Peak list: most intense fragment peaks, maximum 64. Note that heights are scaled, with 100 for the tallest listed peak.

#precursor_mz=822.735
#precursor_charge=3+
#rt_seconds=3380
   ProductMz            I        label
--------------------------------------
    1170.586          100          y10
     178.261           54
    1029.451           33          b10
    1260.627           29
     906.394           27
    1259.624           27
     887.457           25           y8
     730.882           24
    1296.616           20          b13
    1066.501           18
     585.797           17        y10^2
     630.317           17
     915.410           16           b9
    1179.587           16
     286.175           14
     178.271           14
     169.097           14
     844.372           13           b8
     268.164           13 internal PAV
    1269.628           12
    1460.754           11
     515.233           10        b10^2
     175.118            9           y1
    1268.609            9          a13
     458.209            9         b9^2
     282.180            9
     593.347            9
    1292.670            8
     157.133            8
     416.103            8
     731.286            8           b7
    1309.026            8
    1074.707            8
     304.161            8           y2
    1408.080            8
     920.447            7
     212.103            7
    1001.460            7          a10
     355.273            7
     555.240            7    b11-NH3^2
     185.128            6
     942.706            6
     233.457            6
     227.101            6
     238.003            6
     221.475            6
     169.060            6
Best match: RGNAGDC[+57.0215]LANPAVPWGQGVEIER
Probability correct: 90%
Close rivals: none
Modifications: carbamidomethylation on C7
Molecular formula: C104H164N34O34S
Calculated monoisotopic mass: 2465.1870 Da
Matched intensity: 43%
Source protein: Glutamate receptor (GRIA2, A0A2I3LN27)
Measured neutral mass: 2465.183 Da
Order taken from the database: R1-C7, P11-V13, P14-W15, G16-I21

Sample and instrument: Sample conditions: organism: Papio (baboon). For digestion, trypsin was used. Acquired on Orbitrap Fusion Lumos with HCD.